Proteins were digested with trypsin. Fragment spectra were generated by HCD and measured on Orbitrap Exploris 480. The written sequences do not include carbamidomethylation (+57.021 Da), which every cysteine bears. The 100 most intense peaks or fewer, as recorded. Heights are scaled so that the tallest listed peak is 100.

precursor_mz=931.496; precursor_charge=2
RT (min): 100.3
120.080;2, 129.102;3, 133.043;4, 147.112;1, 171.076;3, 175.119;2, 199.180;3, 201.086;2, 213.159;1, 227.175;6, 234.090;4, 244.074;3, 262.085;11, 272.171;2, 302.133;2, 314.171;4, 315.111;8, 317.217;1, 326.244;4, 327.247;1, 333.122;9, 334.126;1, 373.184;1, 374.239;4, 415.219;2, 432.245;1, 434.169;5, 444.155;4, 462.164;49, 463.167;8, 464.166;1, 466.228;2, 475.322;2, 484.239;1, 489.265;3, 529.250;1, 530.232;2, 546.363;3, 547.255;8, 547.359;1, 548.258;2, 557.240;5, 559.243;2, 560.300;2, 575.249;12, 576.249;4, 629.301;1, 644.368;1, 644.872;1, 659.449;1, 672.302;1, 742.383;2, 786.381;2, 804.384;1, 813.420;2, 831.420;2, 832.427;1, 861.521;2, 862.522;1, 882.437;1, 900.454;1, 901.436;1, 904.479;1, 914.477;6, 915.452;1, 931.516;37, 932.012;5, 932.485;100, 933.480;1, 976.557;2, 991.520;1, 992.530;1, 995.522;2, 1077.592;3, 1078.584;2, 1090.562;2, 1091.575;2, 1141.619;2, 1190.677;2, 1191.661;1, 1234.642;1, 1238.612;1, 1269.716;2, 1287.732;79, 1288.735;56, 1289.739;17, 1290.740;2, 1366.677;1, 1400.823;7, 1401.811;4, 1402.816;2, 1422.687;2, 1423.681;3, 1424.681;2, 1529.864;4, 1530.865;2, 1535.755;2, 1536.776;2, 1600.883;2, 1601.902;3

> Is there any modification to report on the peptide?
No modification to report.

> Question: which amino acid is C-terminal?
Lysine, i.e. K.

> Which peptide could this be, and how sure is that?
CTAEIPLTDAMIASLKK 99%

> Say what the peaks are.
1287.732 [y12], 1288.735 [y12 iso1], 462.164 [b4], 1289.739 [y12 iso2], 575.249 [b5], 262.085 [b2], 333.122 [b3], 547.255 [a5], 463.167 [b4 iso1], 315.111 [b3-H2O], 1400.823 [y13], 557.240 [b5-H2O], 434.169 [a4], 234.090 [a2], 133.043 [a1], 314.171 [internal AEI], 444.155 [b4-H2O], 576.249 [b5 iso1], 1529.864 [y14], 1077.592 [y10], 129.102 [y1-H2O], 244.074 [b2-H2O], 546.363 [y5], 976.557 [y9], 201.086 [internal AE], 1600.883 [y15], 861.521 [y8], 302.133 [internal TAE], 1269.716 [y12-H2O], 1290.740 [y12 iso3], 1190.677 [y11], 415.219 [internal TAEI], 475.322 [y4], 1530.865 [y14 iso1], 548.258 [a5 iso1], 147.112 [y1], 644.872 [y12++ iso1], 644.368 [y12++], 464.166 [b4 iso2], 334.126 [b3 iso1], 659.449 [y6], 862.522 [y8 iso1], 672.302 [b6]

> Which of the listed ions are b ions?
b2, b3, b4, b5 and b6.

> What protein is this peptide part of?
Invasion-associated protein (RL2390, Q1MGN9, Rhizobium johnstonii), residues 134 to 150; number of other genes with the same peptide: 7.

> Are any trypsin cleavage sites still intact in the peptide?
1 skipped, after K16.